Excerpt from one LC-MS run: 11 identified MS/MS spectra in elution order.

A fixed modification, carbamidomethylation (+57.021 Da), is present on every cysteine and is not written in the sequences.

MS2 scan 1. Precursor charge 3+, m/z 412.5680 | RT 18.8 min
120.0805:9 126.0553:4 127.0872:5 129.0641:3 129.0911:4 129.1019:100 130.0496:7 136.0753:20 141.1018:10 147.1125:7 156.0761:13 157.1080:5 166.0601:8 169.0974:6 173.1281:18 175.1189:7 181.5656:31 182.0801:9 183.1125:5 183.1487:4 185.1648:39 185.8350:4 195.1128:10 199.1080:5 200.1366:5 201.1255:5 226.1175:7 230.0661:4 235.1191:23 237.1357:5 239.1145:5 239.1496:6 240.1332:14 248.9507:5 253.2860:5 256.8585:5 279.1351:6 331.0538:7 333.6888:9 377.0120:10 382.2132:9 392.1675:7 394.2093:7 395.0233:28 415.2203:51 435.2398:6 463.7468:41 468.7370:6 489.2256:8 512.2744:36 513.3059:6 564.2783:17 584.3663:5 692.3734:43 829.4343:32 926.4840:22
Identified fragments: 182.08 y(1) +Y, 279.14 y(2) +P, 435.24 y(3) +R, 564.28 y(4) +E, 692.37 y(5) +K, 829.43 y(6) +H, 415.22 y(6)^2, 926.48 y(7) +P, 463.75 y(7)^2, 512.27 y(8)^2 +P, 185.16 a(2), 195.11 internal PP, 235.12 internal PH, 136.08 imm Y
Proposed peptide: VLPPHKERPY 99%

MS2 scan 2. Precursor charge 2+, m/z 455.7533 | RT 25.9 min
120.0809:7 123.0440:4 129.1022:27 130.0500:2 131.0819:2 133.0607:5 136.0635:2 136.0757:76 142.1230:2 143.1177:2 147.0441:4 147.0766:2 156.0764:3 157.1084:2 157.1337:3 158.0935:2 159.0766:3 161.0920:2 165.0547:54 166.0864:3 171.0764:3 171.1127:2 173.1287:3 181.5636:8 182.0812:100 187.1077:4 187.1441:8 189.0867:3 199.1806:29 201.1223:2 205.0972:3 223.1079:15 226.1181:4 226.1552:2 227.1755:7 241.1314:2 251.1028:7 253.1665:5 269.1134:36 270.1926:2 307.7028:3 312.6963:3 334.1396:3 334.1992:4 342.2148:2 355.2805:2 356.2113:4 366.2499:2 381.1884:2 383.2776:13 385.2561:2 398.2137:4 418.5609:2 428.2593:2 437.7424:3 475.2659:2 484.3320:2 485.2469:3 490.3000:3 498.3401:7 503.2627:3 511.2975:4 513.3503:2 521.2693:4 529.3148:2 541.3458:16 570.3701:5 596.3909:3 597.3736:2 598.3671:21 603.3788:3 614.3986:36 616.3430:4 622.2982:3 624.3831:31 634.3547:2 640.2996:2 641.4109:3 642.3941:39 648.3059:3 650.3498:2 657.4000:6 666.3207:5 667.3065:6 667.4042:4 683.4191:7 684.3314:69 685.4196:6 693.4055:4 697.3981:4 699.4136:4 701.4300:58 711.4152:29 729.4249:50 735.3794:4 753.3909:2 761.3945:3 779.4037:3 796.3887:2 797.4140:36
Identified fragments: 182.08 y(1) +Y, 269.11 y(2) +S, 684.33 y(6), 797.41 y(7) +I, 227.18 b(2) +LI, 383.28 b(3) +R, 541.35 b(5) +TG, 642.39 b(6) +T, 729.42 b(7) +S, 251.10 y(2)-H2O, 666.32 y(6)-H2O, 667.31 y(6)-NH3, 779.40 y(7)-H2O, 366.25 b(3)-NH3, 624.38 b(6)-H2O, 312.70 b(6)-H2O^2, 711.42 b(7)-H2O, 356.21 b(7)-H2O^2, 199.18 a(2), 355.28 a(3), 513.35 a(5), 614.40 a(6), 701.43 a(7), 131.08 internal TG-CO, 159.08 internal TG, 161.09 internal TS-CO, 171.08 internal TS-H2O, 189.09 internal TS, 270.19 internal IR, 428.26 internal IRTG, 136.08 imm Y
Proposed peptide: LIRTGTSY 99%

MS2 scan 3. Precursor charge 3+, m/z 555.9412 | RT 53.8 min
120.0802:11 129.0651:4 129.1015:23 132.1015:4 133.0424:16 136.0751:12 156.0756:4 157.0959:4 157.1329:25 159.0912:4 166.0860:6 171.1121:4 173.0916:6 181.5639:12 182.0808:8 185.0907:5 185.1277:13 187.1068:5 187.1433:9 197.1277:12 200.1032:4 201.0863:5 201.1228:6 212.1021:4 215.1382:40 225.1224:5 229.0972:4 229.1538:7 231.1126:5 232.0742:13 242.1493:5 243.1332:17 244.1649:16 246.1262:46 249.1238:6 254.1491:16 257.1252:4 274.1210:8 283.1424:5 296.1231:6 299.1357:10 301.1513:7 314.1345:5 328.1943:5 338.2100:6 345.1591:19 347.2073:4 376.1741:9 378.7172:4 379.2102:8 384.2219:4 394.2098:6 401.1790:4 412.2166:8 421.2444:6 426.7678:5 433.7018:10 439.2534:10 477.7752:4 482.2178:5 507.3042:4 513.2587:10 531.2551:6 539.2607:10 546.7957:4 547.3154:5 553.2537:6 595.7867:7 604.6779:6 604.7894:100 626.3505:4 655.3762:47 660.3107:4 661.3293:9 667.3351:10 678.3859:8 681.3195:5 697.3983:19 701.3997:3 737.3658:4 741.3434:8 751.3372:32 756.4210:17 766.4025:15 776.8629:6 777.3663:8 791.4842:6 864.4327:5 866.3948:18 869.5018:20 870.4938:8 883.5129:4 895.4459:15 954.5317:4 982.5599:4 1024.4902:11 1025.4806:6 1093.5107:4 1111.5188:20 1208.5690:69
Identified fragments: 166.09 y(1) +F, 379.21 y(3) +RG, 507.30 y(4) +K, 667.34 y(5) +C, 766.40 y(6) +V, 895.45 y(7) +E, 1024.49 y(8) +E, 1111.52 y(9) +S, 1208.57 y(10) +P, 604.79 y(10)^2, 661.33 y(11)^2 +I, 741.34 y(12)^2 +C, 776.86 y(13)^2 +A, 185.13 b(2) +LA, 345.16 b(3) +C, 1093.51 y(9)-H2O, 595.79 y(10)-H2O^2, 157.13 a(2), 296.12 internal PSE-H2O, 314.13 internal PSE, 120.08 imm F, 133.04 imm C(cam), 777.37 y(13)^2 iso1
Proposed peptide: LACIPSEEVCKRGF 99%

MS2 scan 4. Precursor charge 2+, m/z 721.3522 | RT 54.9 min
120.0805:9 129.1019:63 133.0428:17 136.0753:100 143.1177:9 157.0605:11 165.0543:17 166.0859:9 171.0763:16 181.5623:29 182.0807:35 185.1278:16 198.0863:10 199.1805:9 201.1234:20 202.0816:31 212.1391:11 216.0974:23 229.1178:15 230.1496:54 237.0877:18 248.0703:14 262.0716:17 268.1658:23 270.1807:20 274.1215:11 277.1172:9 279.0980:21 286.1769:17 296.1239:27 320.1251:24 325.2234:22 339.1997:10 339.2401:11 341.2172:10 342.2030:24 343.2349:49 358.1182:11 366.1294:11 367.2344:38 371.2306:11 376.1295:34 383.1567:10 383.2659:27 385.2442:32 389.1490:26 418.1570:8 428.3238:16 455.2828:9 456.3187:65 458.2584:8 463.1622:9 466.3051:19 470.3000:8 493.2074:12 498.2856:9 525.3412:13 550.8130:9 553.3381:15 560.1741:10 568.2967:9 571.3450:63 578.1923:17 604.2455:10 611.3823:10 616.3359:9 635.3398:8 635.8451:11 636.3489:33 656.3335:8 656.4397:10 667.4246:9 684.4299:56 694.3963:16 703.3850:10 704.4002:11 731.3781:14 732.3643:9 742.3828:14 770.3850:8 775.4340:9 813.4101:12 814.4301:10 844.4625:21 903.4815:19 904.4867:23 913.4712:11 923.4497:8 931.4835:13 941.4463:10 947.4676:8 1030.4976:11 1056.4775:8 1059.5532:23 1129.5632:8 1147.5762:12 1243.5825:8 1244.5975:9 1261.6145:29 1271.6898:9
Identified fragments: 182.08 y(1) +Y, 296.12 y(2) +N, 383.16 y(3) +S, 230.15 b(2) +TK, 343.23 b(3) +I, 456.32 b(4) +I, 571.35 b(5) +D, 684.43 b(6) +I, 844.46 b(7) +C, 931.48 b(8) +S, 1059.55 b(9) +Q, 279.10 y(2)-NH3, 366.13 y(3)-NH3, 493.21 y(4)-H2O, 212.14 b(2)-H2O, 325.22 b(3)-H2O, 553.34 b(5)-H2O, 1129.56 b(10)-NH3, 428.32 a(4), 656.44 a(6), 342.20 internal IID, 358.12 internal CSQ-H2O, 376.13 internal CSQ, 389.15 internal DIC, 463.16 internal CSQS, 470.30 internal KIID, 133.04 imm C(cam), 136.08 imm Y
Proposed peptide: TKIIDICSQSNY 99%

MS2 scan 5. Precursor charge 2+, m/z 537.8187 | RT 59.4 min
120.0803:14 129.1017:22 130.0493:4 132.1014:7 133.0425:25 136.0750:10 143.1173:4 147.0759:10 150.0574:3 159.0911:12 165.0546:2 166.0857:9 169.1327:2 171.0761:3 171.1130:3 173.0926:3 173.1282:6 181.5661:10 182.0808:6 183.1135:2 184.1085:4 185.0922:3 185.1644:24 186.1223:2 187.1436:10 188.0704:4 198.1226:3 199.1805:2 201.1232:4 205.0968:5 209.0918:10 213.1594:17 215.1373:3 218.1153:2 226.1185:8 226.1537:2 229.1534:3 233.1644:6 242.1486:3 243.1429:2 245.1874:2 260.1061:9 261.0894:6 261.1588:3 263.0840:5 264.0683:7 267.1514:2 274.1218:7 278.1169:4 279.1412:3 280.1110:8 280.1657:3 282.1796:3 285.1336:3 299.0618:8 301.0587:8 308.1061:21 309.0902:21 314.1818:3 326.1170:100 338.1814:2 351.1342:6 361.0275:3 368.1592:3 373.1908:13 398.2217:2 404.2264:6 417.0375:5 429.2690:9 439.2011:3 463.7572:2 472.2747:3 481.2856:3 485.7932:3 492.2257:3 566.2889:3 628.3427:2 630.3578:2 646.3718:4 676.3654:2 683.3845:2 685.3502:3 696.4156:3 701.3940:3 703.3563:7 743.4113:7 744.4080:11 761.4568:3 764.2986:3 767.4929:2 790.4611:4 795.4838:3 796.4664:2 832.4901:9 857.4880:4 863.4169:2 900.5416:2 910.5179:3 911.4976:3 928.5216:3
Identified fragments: 132.10 y(1) +L, 245.19 y(2) +L, 429.27 y(4) +PS, 761.46 y(7) +GKF, 832.49 y(8) +A, 243.14 b(2) +NK, 314.18 b(3) +A, 646.37 b(6) +GKF, 743.41 b(7) +P, 472.27 b(9)^2 +SL, 226.12 b(2)-NH3, 481.29 b(5)-H2O, 463.76 b(9)-NH3^2, 120.08 imm F
Proposed peptide: NKAGKFPSLL 90%

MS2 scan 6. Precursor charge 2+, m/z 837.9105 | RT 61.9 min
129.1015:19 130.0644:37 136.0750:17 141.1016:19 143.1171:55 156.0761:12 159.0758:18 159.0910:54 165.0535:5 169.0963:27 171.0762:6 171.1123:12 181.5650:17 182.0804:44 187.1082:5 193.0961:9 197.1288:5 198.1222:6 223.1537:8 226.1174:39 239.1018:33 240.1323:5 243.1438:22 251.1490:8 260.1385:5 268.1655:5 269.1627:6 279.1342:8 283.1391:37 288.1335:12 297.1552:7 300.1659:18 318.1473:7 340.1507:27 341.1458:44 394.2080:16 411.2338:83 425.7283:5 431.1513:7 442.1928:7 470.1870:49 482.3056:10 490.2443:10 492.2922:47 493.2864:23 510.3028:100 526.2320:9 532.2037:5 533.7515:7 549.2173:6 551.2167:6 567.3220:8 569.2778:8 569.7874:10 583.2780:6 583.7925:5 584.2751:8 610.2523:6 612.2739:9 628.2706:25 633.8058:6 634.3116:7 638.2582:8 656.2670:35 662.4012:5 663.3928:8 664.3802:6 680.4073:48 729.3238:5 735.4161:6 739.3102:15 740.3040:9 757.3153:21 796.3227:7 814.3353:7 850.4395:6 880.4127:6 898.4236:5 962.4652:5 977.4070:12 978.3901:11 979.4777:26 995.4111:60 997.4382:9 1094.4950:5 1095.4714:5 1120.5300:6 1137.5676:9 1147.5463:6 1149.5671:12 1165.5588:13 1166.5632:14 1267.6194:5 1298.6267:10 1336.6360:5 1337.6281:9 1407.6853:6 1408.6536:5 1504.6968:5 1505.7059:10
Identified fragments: 182.08 y(1) +Y, 239.10 y(2) +G, 340.15 y(3) +T, 526.23 y(4) +W, 995.41 y(8), 1094.50 y(9) +V, 1336.64 y(11) +NK, 1504.70 y(13) +PA, 171.11 b(2) +GI, 268.17 b(3) +P, 680.41 b(7), 977.41 y(8)-H2O, 978.39 y(8)-NH3, 662.40 b(7)-H2O, 663.39 b(7)-NH3, 143.12 a(2), 283.14 internal PAN, 341.15 internal PQD, 411.23 internal PANK, 470.19 internal PQDE, 510.30 internal PANKV, 532.20 internal DEWT, 656.27 internal PQDEW, 757.32 internal PQDEWT, 136.08 imm Y, 159.09 imm W, 1505.71 y(13) iso1
Proposed peptide: GIPANKVPQDEWTGY 99%

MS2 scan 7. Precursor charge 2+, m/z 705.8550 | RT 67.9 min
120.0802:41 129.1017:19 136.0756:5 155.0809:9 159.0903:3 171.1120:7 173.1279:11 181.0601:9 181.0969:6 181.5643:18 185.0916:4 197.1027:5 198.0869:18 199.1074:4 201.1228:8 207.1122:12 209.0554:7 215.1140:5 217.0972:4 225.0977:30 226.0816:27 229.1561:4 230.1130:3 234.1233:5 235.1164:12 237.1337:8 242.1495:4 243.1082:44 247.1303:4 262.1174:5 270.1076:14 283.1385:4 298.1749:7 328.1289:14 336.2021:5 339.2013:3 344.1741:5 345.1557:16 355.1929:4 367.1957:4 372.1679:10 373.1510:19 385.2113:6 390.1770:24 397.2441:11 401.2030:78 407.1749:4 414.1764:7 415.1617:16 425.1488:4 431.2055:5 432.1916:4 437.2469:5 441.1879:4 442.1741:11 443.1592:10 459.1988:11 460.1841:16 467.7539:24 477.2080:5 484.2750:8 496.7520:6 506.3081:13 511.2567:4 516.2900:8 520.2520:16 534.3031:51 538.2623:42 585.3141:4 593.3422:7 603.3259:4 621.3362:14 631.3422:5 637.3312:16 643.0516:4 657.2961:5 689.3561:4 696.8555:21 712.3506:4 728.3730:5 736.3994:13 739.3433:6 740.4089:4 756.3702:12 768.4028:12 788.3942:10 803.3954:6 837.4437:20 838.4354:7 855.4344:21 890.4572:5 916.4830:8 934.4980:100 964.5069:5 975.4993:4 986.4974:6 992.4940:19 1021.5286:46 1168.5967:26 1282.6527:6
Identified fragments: 247.13 y(2) +DL, 401.20 y(4) +PG, 538.26 y(5) +H, 637.33 y(6) +V, 736.40 y(7) +V, 837.44 y(8) +T, 934.50 y(9) +P, 467.75 y(9)^2, 1021.53 y(10) +S, 1168.60 y(11) +F, 1282.65 y(12) +N, 243.11 b(2) +QN, 390.18 b(3) +F, 477.21 b(4) +S, 520.25 y(5)-H2O, 916.48 y(9)-H2O, 225.10 b(2)-H2O, 226.08 b(2)-NH3, 372.17 b(3)-H2O, 373.15 b(3)-NH3, 459.20 b(4)-H2O, 460.18 b(4)-NH3, 657.30 b(6)-H2O, 756.37 b(7)-H2O, 855.43 b(8)-H2O, 992.49 b(9)-H2O, 496.75 b(9)-H2O^2, 215.11 a(2), 696.86 precursor-H2O^2, 155.08 internal PG, 171.11 internal PT-CO, 173.13 internal TV-CO, 181.10 internal PT-H2O, 185.09 internal SP, 199.11 internal PT, 201.12 internal TV, 234.12 internal NF-CO, 237.13 internal VH, 262.12 internal NF, 270.11 internal PGD, 298.17 internal PTV, 336.20 internal VVH, 397.24 internal PTVV, 437.25 internal TVVH, 534.30 internal PTVVH, 120.08 imm F
Proposed peptide: QNFSPTVVHPGDL 99%

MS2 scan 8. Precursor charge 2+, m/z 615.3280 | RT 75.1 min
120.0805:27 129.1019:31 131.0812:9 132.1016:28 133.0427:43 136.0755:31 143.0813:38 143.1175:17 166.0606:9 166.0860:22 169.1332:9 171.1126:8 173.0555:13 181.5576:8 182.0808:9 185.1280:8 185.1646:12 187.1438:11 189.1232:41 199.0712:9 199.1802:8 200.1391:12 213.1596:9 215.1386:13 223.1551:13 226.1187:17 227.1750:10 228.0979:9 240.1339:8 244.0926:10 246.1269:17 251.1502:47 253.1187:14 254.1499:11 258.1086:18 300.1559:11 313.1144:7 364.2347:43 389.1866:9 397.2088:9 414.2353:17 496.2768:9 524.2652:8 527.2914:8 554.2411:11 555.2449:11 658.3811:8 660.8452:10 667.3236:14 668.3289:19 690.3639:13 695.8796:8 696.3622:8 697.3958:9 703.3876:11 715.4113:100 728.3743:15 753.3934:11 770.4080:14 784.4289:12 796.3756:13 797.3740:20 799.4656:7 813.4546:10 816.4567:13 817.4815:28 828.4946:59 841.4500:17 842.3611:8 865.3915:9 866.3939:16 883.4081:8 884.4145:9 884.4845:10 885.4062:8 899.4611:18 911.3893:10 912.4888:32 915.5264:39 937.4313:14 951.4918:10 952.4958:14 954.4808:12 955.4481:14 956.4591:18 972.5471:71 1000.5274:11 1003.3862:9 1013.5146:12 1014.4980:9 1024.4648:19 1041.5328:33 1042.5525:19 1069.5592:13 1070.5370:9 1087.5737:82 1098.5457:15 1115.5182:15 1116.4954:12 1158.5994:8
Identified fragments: 132.10 y(1) +L, 189.12 y(2) +G, 658.38 y(6), 715.41 y(7) +G, 828.49 y(8) +L, 915.53 y(9) +S, 972.55 y(10) +G, 1087.57 y(11) +D, 1158.60 y(12) +A, 143.08 b(2) +AA, 258.11 b(3) +D, 728.37 b(8), 841.45 b(9) +L, 912.49 b(10) +A, 1041.53 b(11) +E, 1098.55 b(12) +G, 171.11 y(2)-H2O, 300.16 y(3)-H2O, 697.40 y(7)-H2O, 1069.56 y(11)-H2O, 1070.54 y(11)-NH3, 813.45 a(9), 244.09 internal ADG
Proposed peptide: AADGSLGRLAEGL 99%

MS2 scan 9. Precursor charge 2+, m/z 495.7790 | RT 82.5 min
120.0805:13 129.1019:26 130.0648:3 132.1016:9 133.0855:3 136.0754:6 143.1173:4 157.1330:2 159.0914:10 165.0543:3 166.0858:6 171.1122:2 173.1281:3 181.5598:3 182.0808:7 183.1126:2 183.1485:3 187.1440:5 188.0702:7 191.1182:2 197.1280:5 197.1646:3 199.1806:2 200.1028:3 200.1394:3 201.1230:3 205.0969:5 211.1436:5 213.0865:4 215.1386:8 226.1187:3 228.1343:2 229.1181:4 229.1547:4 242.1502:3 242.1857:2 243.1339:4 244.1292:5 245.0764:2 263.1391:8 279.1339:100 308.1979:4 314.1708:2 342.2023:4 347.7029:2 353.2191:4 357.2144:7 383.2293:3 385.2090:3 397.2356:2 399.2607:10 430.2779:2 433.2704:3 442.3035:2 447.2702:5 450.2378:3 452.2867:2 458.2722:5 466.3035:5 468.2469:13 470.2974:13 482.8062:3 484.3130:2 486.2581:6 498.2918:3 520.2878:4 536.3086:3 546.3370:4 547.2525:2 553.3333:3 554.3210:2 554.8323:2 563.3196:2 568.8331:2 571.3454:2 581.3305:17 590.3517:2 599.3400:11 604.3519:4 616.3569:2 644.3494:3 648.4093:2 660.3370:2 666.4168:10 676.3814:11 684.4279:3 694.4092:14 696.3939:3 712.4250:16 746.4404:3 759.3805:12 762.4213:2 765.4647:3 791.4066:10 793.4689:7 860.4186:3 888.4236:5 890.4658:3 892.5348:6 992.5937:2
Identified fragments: 182.08 y(1) +Y, 279.13 y(2) +P, 243.13 b(2) +EL, 486.26 b(4) +KD, 599.34 b(5) +L, 712.43 b(6) +L, 353.22 b(3)-H2O, 468.25 b(4)-H2O, 581.33 b(5)-H2O, 694.41 b(6)-H2O, 215.14 a(2), 571.35 a(5), 684.43 a(6), 342.20 internal DLL, 357.21 internal LKD, 470.30 internal LKDL, 136.08 imm Y
Proposed peptide: ELKDLLPY 99%

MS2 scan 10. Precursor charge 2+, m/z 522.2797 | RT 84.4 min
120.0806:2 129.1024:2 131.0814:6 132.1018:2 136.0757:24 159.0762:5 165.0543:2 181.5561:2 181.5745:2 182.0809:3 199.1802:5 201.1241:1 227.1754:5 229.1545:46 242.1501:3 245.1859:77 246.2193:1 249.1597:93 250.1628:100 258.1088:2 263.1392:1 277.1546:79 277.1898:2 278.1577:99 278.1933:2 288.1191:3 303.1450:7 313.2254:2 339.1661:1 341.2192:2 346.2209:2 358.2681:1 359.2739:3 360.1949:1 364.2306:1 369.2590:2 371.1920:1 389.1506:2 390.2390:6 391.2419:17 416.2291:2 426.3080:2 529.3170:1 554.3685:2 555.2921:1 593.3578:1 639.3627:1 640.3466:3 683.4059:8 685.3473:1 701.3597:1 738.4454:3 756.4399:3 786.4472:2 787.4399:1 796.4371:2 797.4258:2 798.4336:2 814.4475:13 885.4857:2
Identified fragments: 303.15 y(2) +HF, 416.23 y(3) +I, 529.32 y(4) +L, 756.44 y(6) +VQ, 885.49 y(7) +E, 159.08 b(2) +SA, 288.12 b(3) +E, 640.35 y(5)-NH3, 131.08 a(2), 120.08 imm F
Proposed peptide: SAEVQLIHF 90%
Probable co-eluting peptide: KALLQEMPL [z=2] - 132.10 y(1), 229.15 y(2), 313.23 b(3), 360.19 y(3), 426.31 b(4), 554.37 b(5), 683.41 b(6), 814.45 b(7)

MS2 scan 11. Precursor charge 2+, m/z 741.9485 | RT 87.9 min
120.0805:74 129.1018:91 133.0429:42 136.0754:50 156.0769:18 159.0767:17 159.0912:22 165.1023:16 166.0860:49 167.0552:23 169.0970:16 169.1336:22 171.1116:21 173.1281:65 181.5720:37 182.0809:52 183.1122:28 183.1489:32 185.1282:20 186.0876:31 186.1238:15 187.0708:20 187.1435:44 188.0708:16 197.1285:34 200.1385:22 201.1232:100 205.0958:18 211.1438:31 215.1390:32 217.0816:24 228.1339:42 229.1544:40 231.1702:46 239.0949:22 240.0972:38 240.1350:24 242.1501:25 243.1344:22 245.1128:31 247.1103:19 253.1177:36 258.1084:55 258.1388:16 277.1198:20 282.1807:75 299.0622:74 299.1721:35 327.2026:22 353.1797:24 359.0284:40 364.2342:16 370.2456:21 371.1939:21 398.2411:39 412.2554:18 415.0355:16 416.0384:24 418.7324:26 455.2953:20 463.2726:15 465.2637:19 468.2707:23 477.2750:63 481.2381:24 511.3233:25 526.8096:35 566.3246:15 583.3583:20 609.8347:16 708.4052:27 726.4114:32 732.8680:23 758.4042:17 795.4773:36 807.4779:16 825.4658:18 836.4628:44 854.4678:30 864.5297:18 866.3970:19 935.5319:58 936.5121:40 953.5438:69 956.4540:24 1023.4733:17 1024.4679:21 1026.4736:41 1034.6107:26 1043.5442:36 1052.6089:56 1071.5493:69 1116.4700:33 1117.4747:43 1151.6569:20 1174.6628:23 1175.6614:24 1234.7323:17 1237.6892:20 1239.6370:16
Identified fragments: 231.17 y(2) +VL, 258.11 b(2) +EQ, 371.19 b(3) +I, 726.41 b(6) +QKV, 854.47 b(7) +Q, 953.54 b(8) +V, 477.28 b(8)^2, 1052.61 b(9) +V, 526.81 b(9)^2, 240.10 b(2)-H2O, 353.18 b(3)-H2O, 481.24 b(4)-H2O, 708.41 b(6)-H2O, 836.46 b(7)-H2O, 418.73 b(7)-H2O^2, 935.53 b(8)-H2O, 936.51 b(8)-NH3, 468.27 b(8)-H2O^2, 1034.61 b(9)-H2O, 1234.73 b(11)-H2O, 327.20 internal VQV, 370.25 internal IQK, 455.30 internal KVQV
Proposed peptide: EQIQKVQVVVTVL 99%

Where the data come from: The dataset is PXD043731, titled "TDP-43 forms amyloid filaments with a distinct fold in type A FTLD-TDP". The sample material stems from Homo sapiens. Digestion was done with chymotrypsin. Acquisition details: instrument Orbitrap Eclipse, fragmentation HCD.